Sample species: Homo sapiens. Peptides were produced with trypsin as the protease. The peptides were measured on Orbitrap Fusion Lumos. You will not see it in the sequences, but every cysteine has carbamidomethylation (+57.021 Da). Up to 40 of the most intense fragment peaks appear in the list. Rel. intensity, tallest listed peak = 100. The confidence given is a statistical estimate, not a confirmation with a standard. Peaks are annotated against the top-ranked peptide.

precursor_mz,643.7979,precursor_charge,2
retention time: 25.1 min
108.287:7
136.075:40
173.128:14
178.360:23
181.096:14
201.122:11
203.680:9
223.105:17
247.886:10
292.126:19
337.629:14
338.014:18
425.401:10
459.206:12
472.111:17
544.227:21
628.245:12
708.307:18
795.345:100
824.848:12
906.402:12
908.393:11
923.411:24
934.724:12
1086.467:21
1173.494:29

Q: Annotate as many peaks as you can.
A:
mz,ion
136.075,Imm-Y
173.128,a2
201.122,b2
292.126,internal YQ
708.307,y6
795.345,y7
923.411,y8
1086.467,y9
1173.494,y10

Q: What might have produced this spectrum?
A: ISYQSSSTEER
Estimated probability: 99%
Other candidates: nothing close

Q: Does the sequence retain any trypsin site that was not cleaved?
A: None.

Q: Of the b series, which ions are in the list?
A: b2.